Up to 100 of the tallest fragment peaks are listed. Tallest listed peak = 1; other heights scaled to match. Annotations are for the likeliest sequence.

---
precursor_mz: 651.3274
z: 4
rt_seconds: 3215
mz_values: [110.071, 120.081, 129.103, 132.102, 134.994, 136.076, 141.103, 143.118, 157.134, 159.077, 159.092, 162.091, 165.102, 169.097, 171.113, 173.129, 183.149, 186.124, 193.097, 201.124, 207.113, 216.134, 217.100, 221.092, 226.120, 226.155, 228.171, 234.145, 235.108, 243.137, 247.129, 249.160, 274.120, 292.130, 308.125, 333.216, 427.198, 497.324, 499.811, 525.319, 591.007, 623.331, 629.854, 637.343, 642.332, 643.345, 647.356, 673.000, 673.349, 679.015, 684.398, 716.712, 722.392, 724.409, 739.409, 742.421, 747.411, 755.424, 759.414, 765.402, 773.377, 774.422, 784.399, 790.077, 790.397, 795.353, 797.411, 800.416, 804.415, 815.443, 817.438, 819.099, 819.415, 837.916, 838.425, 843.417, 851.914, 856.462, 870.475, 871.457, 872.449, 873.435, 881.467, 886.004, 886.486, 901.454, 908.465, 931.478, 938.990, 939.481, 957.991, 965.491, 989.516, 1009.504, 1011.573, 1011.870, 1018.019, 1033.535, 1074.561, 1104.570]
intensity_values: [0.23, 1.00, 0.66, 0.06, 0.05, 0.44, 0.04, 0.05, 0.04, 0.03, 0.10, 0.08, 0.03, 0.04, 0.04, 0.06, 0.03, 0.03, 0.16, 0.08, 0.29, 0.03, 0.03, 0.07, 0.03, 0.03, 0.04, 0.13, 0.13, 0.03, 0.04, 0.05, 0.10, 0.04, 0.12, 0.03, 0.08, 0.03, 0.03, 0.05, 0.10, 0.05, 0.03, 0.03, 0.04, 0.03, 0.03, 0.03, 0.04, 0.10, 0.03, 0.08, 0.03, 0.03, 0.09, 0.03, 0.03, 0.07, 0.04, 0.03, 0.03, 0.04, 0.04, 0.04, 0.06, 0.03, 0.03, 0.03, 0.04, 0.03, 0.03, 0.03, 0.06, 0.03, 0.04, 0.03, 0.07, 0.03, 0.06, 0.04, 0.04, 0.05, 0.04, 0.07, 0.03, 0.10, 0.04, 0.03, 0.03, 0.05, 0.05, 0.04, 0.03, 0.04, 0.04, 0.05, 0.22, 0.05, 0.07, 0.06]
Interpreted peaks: 110.071 imm. H, 120.081 imm. F, 136.076 imm. Y, 143.118 int LG-CO, 159.077 int GT, 159.092 imm. W, 171.113 int LG, 193.097 int GY-CO, 207.113 a2, 216.134 y2-H2O, 217.100 b2-H2O, 221.092 int GY, 228.171 int VK, 234.145 y2, 235.108 b2, 274.120 b3-H2O, 292.130 b3, 308.125 int SGY, 333.216 y3, 679.015 y18³⁺, 684.398 y6, 716.712 y19³⁺, 765.402 y13-NH3²⁺, 790.077 y21³⁺, 790.397 b21³⁺, 817.438 y14²⁺, 870.475 y8, 872.449 y15-H2O²⁺, 881.467 y15²⁺, 938.990 y16²⁺, 989.516 y17²⁺, 1009.504 y18-NH3²⁺, 1018.019 y18²⁺, 1033.535 y9, 1074.561 y19²⁺, 1104.570 y10
Rank 1: FSGYLGTDQSKWKAYDATHLVKS (confidence 99%)
Formula: C119H176N30O36; Calculated mass: 2601.2864 Da; Mass error: -2.2 ppm; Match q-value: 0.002; Protein: S-formylglutathione hydrolase (ESD, P10768); Position in protein: 188-210; Protein's organism: Homo sapiens; Neutral mass: 2601.280 Da; Residues the ladder does not order: F1-S2, S10-K13, D16-A17, T18-L20, K22-S23

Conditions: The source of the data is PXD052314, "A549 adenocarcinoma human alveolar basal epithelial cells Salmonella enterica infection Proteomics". Species in the dataset: Escherichia coli and Homo sapiens. Enzyme field: none; sample not digested. Instrument: Orbitrap Exploris 480, HCD.